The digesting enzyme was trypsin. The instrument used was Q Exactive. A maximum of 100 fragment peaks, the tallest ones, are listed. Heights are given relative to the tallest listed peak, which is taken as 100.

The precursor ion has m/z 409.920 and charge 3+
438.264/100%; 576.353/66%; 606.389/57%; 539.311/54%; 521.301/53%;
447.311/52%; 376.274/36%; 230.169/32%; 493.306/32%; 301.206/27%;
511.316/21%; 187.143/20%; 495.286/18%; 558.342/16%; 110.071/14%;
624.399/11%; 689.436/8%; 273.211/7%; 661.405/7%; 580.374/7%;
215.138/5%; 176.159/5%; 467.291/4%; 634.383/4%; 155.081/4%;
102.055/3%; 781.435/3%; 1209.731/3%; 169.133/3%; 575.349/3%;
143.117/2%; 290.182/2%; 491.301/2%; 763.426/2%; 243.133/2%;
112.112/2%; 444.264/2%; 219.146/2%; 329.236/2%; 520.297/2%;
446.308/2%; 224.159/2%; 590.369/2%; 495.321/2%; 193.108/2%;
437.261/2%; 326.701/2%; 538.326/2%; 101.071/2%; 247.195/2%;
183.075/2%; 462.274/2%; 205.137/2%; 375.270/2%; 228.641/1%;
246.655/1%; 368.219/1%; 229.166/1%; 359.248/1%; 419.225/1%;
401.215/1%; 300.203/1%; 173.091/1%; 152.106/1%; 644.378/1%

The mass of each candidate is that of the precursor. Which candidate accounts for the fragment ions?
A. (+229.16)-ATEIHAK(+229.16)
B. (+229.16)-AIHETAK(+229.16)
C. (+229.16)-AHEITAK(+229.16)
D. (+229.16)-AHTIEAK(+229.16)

(D)
In terms of matched b and y ions, the counts are 6 for A, 5 for B, 6 for C and 10 for D.

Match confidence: firm
Ions assigned: 438.26 b2, 576.35 y3, 539.31 b3, 521.30 b3-H2O, 447.31 y2, 376.27 y1, 230.17 cleaved tag, 301.21 b1, 511.32 a3, 187.14 internal TI-CO, 558.34 y3-H2O, 110.07 imm H, 689.44 y4, 273.21 a1, 215.14 internal TI, 634.38 b4-H2O, 102.06 imm E, 781.44 b5, 763.43 b5-H2O, 243.13 internal IE, 224.16 y2++, 326.70 b4++, 359.25 y1-NH3